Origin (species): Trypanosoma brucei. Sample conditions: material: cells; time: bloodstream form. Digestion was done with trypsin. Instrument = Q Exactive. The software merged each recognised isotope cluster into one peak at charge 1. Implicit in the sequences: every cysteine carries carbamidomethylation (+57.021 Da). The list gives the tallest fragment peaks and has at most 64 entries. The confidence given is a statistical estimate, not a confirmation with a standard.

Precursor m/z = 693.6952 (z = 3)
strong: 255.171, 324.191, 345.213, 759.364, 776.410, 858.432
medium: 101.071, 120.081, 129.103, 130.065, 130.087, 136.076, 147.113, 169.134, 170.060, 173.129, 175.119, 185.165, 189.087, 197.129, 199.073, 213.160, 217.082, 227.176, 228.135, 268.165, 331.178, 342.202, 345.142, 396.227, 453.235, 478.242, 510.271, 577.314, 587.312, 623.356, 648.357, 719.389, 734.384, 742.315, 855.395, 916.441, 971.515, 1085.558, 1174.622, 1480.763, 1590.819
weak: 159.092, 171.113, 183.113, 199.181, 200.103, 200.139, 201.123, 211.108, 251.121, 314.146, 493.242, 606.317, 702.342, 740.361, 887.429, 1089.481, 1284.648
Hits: {"[+27.9949]-LISEQPVAQNLVGDNQPTK": "medium", "LIS[+27.9949]EQPVAQNLVGDNQPTK": "very low"}
Localization is not certain.
Source protein: Variant surface glycoprotein MITAT 1.2 (P26332); Organism: Trypanosoma brucei
Ions assigned under the best match: 101.071 Q immonium, 129.103 y1-H2O, 130.087 y1-NH3, 147.113 y1, 169.134 PV-CO internal, 171.113 VA internal, 173.129 IS-CO internal, 183.113 IS-H2O internal, 185.165 LV-CO internal, 189.087 SE-CO internal, 197.129 PV internal, 199.073 SE-H2O internal, 200.103 AQ internal, 201.123 IS internal, 213.160 LV internal, 217.082 SE internal, 227.176 a2, 228.135 y4-H2O^2, 255.171 b2, 268.165 PVA internal, 314.146 AQN internal, 324.191 b3-H2O, 342.202 b3, 345.142 SEQ internal, 345.213 y3, 396.227 QPVA internal, 453.235 b4-H2O, 510.271 PVAQN internal, 587.312 y5, 702.342 y6, 759.364 y7, 858.432 y8, 971.515 y9, 1085.558 y10, 1284.648 y12, 1480.763 y14, 1590.819 y15-H2O